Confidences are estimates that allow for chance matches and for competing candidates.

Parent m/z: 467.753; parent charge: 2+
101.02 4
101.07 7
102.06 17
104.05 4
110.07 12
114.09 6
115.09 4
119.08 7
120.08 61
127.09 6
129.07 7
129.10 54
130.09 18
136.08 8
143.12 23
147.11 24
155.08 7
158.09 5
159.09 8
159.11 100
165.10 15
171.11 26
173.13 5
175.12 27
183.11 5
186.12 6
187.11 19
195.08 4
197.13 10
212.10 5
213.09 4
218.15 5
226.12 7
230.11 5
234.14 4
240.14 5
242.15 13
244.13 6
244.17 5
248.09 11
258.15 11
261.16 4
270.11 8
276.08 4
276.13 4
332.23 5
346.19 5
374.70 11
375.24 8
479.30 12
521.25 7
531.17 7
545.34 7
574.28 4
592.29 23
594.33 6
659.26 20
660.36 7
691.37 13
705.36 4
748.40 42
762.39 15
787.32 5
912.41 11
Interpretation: SVGPDFGKK
Conf.: confident
Modified residues: none; Chemical formula: C42H67N11O13; Matched intensity: 49%; Bond coverage: 6 of 8; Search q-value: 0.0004; Protein: DNA-dependent protein kinase catalytic subunit (PRKDC, P78527); Protein positions: 2695-2703; Protein's organism: Homo sapiens
Fragment ions: 120.08 imm. F | 127.09 int GP-CO | 129.10 y1-H2O | 130.09 y1-NH3 | 147.11 y1 | 155.08 int GP | 159.11 a2 | 186.12 int GK | 187.11 b2 | 213.09 int PD | 226.12 b3-H2O | 244.13 b3 | 270.11 int GPD | 332.23 y3 | 346.19 y6++ | 374.70 y7++ | 479.30 y4 | 594.33 y5 | 748.40 y7

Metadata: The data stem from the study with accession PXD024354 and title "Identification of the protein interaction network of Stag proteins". Origin (species): Homo sapiens. The sample: strain: HCT116 RAD21-mAID-mClover OsTIR1; material: chromatin-bound protein immunoprecipitate. Protease used: trypsin. Acquisition instrument: Q Exactive. Fragment m/z values are singly charged equivalents where a charge could be assigned, and as recorded otherwise.